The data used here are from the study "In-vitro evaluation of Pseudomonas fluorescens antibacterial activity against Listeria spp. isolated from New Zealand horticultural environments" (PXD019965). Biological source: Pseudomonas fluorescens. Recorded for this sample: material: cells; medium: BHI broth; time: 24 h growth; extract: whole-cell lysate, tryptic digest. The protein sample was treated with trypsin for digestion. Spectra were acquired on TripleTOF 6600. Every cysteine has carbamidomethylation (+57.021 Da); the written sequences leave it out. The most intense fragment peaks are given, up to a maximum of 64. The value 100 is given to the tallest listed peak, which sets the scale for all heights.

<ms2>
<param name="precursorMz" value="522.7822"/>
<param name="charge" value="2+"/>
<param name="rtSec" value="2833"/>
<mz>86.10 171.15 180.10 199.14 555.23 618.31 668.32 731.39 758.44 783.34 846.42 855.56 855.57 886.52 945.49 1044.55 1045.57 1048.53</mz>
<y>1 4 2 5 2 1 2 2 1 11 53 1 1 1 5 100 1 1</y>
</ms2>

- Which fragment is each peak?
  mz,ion
618.31,y5
731.39,y6
846.42,y7
945.49,y8
199.14,b2
171.15,a2
1044.55,parent
86.10,Imm-L/I

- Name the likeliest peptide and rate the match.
  - VVDLNVEEK, probability 0.99

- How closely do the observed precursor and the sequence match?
  The m/z calculates to 522.7822, so the error is 0.0 ppm.

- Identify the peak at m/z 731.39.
  The peak at m/z 731.39 is y6: the last 6 residues (LNVEEK), charge 1+.

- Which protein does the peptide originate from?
  3-hydroxyacyl-[acyl-carrier-protein] dehydratase FabZ (fabZ, C3K606), residues 23 to 31.